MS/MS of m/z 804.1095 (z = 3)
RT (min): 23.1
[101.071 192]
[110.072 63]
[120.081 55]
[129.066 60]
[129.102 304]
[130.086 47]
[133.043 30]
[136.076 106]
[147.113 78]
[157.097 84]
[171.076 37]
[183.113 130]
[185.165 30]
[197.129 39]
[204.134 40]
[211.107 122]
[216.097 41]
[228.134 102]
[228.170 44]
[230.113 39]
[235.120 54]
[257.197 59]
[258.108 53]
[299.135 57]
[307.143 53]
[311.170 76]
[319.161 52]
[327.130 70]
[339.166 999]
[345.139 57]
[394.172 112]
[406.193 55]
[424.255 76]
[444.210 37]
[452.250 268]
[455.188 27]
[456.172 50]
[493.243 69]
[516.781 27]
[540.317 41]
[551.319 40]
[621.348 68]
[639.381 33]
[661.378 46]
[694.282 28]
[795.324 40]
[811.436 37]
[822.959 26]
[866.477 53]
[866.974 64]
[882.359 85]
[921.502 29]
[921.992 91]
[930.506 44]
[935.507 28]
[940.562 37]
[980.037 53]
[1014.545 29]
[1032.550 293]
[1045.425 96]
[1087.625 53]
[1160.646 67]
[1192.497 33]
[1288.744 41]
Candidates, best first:
- [Gln->pyro-Glu]-QVQLVQSGAEVKKPGASVKVSC[Carbamidomethyl]K: confident, 99%
Modified residues: cyclisation to pyroglutamate on the N-terminus and carbamidomethylation on C22; Elemental formula: C104H180N30O33S; Calculated monoisotopic mass: 2409.3050 Da; Error: +0.7 ppm; Observed mass: 2409.307 Da; Order not shown by the fragments: Q1-V2, G8-V11, P14-V18
What each peak is: 101.071 (immonium Q), 129.066 (int GA), 129.102 (y1-H2O), 130.086 (y1-NH3), 133.043 (immonium C(cam)), 147.113 (y1), 183.113 (a2), 211.107 (b2), 216.097 (int QS), 228.134 (int VQ), 228.170 (int VK), 257.197 (int KK), 258.108 (int GAE), 307.143 (y2), 311.170 (y5++), 339.166 (b3), 345.139 (int SGAE), 394.172 (y3), 424.255 (a4), 452.250 (b4), 493.243 (y4), 516.781 (y10++), 540.317 (int PGASVK), 551.319 (b5), 822.959 (y16++), 866.477 (y17++), 866.974 (y17++ 13C), 921.502 (y18-H2O++), 921.992 (y18-NH3++), 930.506 (y18++), 980.037 (y19++), 1014.545 (y10-H2O), 1032.550 (y10), 1160.646 (y11), 1288.744 (y12)

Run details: The biological source of the sample is Homo sapiens. The spectra were recorded with HCD fragmentation.